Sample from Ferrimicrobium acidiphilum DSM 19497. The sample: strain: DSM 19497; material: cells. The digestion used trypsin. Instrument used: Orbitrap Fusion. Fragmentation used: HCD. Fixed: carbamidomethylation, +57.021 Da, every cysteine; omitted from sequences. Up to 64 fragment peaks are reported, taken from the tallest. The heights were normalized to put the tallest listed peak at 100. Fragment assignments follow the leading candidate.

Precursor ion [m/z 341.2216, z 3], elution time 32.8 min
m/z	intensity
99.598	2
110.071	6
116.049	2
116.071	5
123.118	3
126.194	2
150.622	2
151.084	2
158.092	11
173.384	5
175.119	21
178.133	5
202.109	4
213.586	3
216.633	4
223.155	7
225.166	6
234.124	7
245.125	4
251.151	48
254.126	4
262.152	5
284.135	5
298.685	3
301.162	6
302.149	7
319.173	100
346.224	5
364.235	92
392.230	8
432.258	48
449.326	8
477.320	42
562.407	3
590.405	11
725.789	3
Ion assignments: 110.071: immonium H; 151.084: y_3-18(2+); 158.092: y_1-17; 175.119: y_1; 216.633: y_4(2+); 223.155: a_2; 245.125: y_2-17; 251.151: b_2; 262.152: y_2; 301.162: y_3-18; 302.149: y_3-17; 319.173: y_3; 346.224: b_3-18; 364.235: b_3; 432.258: y_4; 449.326: a_4; 477.320: b_4; 562.407: a_5; 590.405: b_5
Proposed sequence: LHLILLGSR - 99%
Elemental formula: C47H84N14O11 | Explained intensity: 86% | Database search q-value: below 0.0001 | Protein: NAD-specific glutamate dehydrogenase (gdhB, A0A0D8FYP6) | Protein positions: 548-556 | Species: Ferrimicrobium acidiphilum | Neutral mass: 1020.643 Da